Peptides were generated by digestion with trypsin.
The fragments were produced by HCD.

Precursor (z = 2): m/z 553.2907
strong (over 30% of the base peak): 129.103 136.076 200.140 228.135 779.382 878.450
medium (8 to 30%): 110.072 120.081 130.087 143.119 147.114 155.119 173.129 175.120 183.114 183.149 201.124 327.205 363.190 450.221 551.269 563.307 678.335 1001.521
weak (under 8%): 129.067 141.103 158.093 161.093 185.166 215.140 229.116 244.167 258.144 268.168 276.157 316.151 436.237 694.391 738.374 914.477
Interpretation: NLVTDISSEK
Estimated probability: 99%
Alternative assignments: -
Chemical formula: C46H80N12O19
Monoisotopic mass: 1104.5663 Da
Mass error: +0.5 ppm
Cleavages seen: 8 of 9
Measured neutral mass: 1104.567 Da
Peak annotations: y1-H2O = 129.10, y1-NH3 = 130.09, y1 = 147.11, internal VT-CO = 173.13, internal VT-H2O = 183.11, a2 = 200.14, internal VT = 201.12, b2 = 228.14, y2-H2O = 258.14, y2 = 276.16, internal VTD = 316.15, b3 = 327.21, y3 = 363.19, y4 = 450.22, y5 = 563.31, y6 = 678.34, y7 = 779.38, y8 = 878.45